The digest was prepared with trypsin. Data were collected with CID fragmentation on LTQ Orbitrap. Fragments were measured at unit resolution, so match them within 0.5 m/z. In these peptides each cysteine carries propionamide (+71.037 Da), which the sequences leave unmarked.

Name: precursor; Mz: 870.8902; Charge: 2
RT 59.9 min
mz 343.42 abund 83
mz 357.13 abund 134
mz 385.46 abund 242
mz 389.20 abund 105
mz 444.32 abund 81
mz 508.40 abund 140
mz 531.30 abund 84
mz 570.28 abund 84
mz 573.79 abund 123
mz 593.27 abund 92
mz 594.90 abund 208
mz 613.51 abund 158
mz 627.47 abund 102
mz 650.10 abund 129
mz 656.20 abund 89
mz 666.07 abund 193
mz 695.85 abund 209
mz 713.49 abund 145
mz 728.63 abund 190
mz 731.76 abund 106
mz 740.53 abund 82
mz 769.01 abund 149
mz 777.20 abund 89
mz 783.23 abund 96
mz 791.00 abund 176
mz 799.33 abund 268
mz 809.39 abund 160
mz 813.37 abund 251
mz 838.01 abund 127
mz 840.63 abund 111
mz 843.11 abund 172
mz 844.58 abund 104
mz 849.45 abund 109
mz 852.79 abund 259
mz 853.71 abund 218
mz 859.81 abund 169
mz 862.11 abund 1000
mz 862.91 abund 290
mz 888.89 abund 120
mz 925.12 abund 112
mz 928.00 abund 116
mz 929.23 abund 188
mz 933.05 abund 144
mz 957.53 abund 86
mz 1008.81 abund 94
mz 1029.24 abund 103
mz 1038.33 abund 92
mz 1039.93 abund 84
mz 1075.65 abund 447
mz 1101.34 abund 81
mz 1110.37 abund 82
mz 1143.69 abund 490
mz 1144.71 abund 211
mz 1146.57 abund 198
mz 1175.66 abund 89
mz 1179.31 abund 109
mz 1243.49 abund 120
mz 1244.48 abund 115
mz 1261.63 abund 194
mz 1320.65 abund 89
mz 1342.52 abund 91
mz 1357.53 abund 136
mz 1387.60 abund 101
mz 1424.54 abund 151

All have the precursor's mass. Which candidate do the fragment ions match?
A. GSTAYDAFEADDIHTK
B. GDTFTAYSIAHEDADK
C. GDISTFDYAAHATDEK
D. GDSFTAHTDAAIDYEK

A (GSTAYDAFEADDIHTK).

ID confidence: very strong, 99%
Assigned peaks:
y3 385.46
y10++ 573.79
y5 613.51
y6 728.63
y7 799.33
b8 813.37
precursor-H2O++ 862.11
y9 1075.65
b11-H2O 1110.37
y10 1146.57
b12 1243.49
b12 M+1 1244.48
y11 1261.63
y12 1424.54